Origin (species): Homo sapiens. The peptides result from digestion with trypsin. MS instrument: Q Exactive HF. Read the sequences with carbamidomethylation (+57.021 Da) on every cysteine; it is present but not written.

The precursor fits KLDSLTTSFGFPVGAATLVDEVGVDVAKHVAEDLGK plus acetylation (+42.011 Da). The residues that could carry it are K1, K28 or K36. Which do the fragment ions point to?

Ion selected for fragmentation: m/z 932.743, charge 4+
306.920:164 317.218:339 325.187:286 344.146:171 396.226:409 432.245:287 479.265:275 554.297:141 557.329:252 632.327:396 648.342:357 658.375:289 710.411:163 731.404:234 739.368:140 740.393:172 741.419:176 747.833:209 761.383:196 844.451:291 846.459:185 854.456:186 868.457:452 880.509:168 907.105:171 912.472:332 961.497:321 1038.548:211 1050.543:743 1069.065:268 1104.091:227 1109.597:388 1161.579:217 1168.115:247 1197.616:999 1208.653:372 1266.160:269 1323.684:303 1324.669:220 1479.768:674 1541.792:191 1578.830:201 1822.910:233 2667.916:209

Result: site K28, KLDSLTTSFGFPVGAATLVDEVGVDVAK[Acetyl]HVAEDLGK. The site that agrees with y3 at 317.218, y6 at 632.327 and y8 at 868.457 is K28 and not K36. Checked against b11 at 1197.616, y11 at 1208.653 and y14 at 1479.768: K28 fits, no fit for K1.

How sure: 99%
Peak identities: y3 at 317.218 | internal-PVGA at 325.187 | internal-VDE at 344.146 | internal-PVGAA at 396.226 | y4 at 432.245 | b5 at 557.329 | y6 at 632.327 | b6 at 658.375 | y7 at 731.404 | y14(2+) at 740.393 | b7-H2O at 741.419 | y25(3+) at 844.451 | b8 at 846.459 | y16(2+) at 854.456 | y8 at 868.457 | y27(3+) at 912.472 | y18(2+) at 961.497 | y9 at 1038.548 | b10 at 1050.543 | y21(2+) at 1104.091 | y10 at 1109.597 | y23(2+) at 1168.115 | b11 at 1197.616 | y11 at 1208.653 | y25(2+) at 1266.160 | y12 at 1323.684 | y14 at 1479.768 | y15 at 1578.830 | y17 at 1822.910